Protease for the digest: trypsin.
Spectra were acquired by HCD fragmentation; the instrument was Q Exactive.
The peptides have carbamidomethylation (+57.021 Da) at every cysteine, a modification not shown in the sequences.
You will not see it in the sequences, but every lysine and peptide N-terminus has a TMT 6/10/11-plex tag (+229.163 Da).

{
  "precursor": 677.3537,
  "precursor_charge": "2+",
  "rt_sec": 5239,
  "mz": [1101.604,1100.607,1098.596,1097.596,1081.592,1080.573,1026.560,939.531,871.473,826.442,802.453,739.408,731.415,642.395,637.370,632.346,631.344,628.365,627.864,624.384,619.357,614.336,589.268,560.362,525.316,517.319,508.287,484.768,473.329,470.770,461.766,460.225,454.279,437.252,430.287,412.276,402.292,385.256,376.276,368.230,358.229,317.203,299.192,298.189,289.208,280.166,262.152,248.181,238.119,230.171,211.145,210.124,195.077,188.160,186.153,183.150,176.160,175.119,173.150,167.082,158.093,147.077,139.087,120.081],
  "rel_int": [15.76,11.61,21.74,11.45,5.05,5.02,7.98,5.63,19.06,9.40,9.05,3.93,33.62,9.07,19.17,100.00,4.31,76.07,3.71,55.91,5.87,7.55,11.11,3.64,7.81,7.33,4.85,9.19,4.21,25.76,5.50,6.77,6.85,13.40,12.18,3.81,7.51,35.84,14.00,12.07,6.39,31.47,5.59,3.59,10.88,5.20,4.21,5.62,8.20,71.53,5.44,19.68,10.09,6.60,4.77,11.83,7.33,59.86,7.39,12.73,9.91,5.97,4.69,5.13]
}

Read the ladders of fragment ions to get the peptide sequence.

The precursor's neutral mass is 1352.693 Da, given m/z 677.3537 and charge 2+.

From a start of one proton (1.007), the b ions read from the N-terminal end:
b1 317.203: +316.196 = S with the terminal +229.16
b2 430.287: +113.084 = L/I
b3 517.319: +87.032 = S
b4 632.346: +115.027 = D
b5 731.415: +99.069 = V
b6 802.453: +71.038 = A
Going from the last b ion to the whole peptide (MH+ minus water): 533.24 = an open gap

Putting the steps together: SLSDVA[gap 533.24]. This is not a full sequence. I and L are not distinguished.

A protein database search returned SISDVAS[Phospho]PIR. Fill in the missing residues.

533.24 = S[Phospho]PIR (calculated 533.236)
Total: 1352.690 Da calculated, 1352.693 Da from the precursor.

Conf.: 99%
Interpreted peaks:
y1-17	158.09
y1	175.12
int PI-28	183.15
int PI	211.15
intact tag	230.17
a1	289.21
b1	317.20
y3-17	368.23
y3	385.26
a2	402.29
b2-18	412.28
b2	430.29
y4-98	454.28
b3	517.32
y5-98	525.32
b4-18	614.34
y6-98	624.38
precursor-98^2+	628.37
b4	632.35
b5	731.42
y7-98	739.41
b6	802.45
y8-98	826.44
b7-98	871.47
y9-98	939.53